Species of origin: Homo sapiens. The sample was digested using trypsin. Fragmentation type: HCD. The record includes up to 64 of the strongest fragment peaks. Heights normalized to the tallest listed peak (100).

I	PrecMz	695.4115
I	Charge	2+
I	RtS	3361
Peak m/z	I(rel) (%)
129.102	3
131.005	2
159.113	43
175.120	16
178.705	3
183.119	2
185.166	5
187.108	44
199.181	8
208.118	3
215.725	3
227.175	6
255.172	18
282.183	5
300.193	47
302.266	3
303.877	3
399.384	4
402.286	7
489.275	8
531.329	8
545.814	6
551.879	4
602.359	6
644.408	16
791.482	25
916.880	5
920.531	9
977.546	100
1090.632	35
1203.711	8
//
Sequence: SVLIGEFLEKVR, 99%
Modifications: none | Formula: C64H108N16O18 | Calculated monoisotopic mass: 1388.8028 Da | Error: +4.1 ppm | Species: Homo sapiens | Precursor neutral mass: 1388.808 Da | Order not fixed by the main ion series: S1-V2, K10-V11
Explained peaks: a2 = 159.113, y1 = 175.120, b2 = 187.108, int. LI-CO = 199.181, int. LI = 227.175, b3-H2O = 282.183, b3 = 300.193, y3 = 402.286, y8²⁺ = 489.275, y4 = 531.329, y9²⁺ = 545.814, y10²⁺ = 602.359, y5 = 644.408, y6 = 791.482, y7 = 920.531, y8 = 977.546, y9 = 1090.632, y10 = 1203.711